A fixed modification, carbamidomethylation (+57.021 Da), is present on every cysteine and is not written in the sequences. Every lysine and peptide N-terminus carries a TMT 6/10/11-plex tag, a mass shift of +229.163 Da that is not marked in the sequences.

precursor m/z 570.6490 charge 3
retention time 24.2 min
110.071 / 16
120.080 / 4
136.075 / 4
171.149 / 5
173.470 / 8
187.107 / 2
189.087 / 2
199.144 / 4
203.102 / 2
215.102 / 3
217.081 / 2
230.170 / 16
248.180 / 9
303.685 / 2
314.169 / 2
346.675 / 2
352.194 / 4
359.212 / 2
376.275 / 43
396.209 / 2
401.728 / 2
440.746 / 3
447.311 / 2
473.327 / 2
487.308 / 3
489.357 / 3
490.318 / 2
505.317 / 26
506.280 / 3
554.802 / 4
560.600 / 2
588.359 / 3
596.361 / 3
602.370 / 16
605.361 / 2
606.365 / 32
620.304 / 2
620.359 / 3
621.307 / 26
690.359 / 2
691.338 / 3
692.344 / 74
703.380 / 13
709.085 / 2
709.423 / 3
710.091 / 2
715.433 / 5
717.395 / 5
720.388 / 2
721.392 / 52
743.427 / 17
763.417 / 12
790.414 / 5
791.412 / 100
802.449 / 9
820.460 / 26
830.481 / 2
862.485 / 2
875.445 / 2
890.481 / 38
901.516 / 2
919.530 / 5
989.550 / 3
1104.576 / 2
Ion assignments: 376.275 -> y1, 505.317 -> y2, 606.365 -> y3, 303.685 -> y3++, 721.392 -> y4, 820.460 -> y5, 919.530 -> y6, 359.212 -> b1, 506.280 -> b2, 621.307 -> b3, 692.344 -> b4, 791.412 -> b5, 890.481 -> b6, 989.550 -> b7, 1104.576 -> b8, 487.308 -> y2-H2O, 588.359 -> y3-H2O, 703.380 -> y4-H2O, 352.194 -> y4-H2O++, 802.449 -> y5-H2O, 401.728 -> y5-H2O++, 901.516 -> y6-H2O, 763.417 -> a5, 862.485 -> a6, 171.149 -> VV-CO internal, 187.107 -> VD-CO internal, 189.087 -> DT-CO internal, 199.144 -> VV internal, 215.102 -> VD internal, 217.081 -> DT internal, 314.169 -> VVD internal, 120.080 -> imm. F, 230.170 -> tag ion
Possible sequences: {"EFDAVVVDTEK": "almost certain"}
Formula: C71[13C]8H126N14[15N]2O25; Precursor error: -2.2 ppm; Share of listed intensity explained: 80%; Cleavages seen: 10 of 10; Protein: Structural maintenance of chromosomes protein (CTHT_0066330, G0SGH3); Species: Chaetomium thermophilum; Order not fixed by the main ion series: none

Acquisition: Sample from Thermochaetoides thermophila. Sample details: strain: CGMCC 3.17990; material: mycelium; medium: CCM medium; time: 3 days growth; temperature: 30, 50 and 55 °C mixed in one TMT set; fraction: 5. Digestion: trypsin. Mass spectrometer Q Exactive Plus, fragmentation HCD.